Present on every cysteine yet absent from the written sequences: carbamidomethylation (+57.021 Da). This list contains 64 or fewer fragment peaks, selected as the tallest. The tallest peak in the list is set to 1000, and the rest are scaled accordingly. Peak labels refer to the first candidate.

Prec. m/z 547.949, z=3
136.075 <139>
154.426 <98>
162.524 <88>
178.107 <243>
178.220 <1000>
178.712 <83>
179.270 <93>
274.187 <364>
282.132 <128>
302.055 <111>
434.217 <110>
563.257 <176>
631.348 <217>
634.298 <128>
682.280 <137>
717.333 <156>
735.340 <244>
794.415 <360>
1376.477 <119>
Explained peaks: y2 +VR = 274.19 | y4 +K(gg)D = 631.35 | y5 +Y = 794.42 | b3 +RYN = 434.22 | b4 +E = 563.26 | b4^2 = 282.13 | b5 +A = 634.30 | b6 +T = 735.34 | b6-H2O = 717.33 | immonium Y = 136.08
Possible sequences:
  RYNEATLYK(gg)DVR 99%
Theoretical neutral mass: 1640.8271 Da
Cleavages seen: 7 of 11
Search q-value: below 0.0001
Residues the ladder does not order: R1-N3, K9-D10, V11-R12

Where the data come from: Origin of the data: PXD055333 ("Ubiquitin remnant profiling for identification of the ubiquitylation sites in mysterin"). Sample origin: Homo sapiens. Sample conditions: strain: HEK293T; material: cells; genotype: mysterin RING finger mutant (H4014N) overexpression; extract: K-ε-GG ubiquitin remnant peptide enrichment. Proteins were proteolysed with trypsin. Measured on Orbitrap Fusion Lumos (HCD).